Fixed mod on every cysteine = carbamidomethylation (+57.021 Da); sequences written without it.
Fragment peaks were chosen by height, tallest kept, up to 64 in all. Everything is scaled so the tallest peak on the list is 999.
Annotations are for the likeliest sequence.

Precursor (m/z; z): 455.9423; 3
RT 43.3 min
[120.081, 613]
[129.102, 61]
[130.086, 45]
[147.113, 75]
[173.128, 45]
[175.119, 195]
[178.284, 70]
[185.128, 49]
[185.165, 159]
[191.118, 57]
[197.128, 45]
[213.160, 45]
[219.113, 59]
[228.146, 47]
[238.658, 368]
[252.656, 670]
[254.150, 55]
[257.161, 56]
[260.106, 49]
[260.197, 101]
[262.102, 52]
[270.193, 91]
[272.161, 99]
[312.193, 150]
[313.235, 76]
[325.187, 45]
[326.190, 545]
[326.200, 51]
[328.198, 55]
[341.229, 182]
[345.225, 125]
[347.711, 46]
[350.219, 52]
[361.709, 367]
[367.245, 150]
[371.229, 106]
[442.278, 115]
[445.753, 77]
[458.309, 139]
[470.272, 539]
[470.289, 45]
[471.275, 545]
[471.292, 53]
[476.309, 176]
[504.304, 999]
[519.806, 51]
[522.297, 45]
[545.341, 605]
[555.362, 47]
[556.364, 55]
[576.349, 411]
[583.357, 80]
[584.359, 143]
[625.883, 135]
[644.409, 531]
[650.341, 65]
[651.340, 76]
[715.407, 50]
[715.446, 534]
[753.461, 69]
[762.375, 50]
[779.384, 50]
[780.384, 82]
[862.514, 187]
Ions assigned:
* 175.119 = y1 +R
* 345.225 = y3 +AV
* 458.309 = y4 +I
* 545.341 = y5 +S
* 644.409 = y6 +V
* 715.446 = y7 +A
* 862.514 = y8 +F
* 270.193 = b2 +RL
* 367.245 = b3 +P
* 504.304 = b4 +H
* 252.656 = b4++
* 326.190 = b5++ +F
* 361.709 = b6++ +A
* 257.161 = y2-NH3
* 328.198 = y3-NH3
* 350.219 = b3-NH3
* 445.753 = b8-H2O++
* 476.309 = a4
* 185.128 = int IA
* 191.118 = int FA-CO
* 219.113 = int FA
* 254.150 = int SIA-H2O
* 272.161 = int SIA
* 371.229 = int AVSI
* 120.081 = imm F
Rank 1: RLPHFAVSIAVR [99%]
Formula: C63H104N20O14
Precursor error: +0.7 ppm
Explained intensity: 60%
Bond coverage: 9 of 11
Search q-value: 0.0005
Protein: Nus factor SuhB (suhB, P0ADG6)
Residues: 95-106
Organism: Escherichia coli
Neutral mass: 1364.805 Da
Order not shown by the fragments: R1-L2, A10-V11

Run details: Sample source (organism): Escherichia coli. Conditions of this sample: run type: fraction series; strain: K12; material: affinity pull-down eluate from cell lysate; genotype: SPA-tagged rpoB; treatment: anti-FLAG pull-down, bait RpoB; extract: sulfo-SDA crosslinked tryptic peptides, peptide size exclusion fraction; fraction: SEC fraction 10. The proteins underwent trypsin digestion. Which instrument? Orbitrap Fusion Lumos.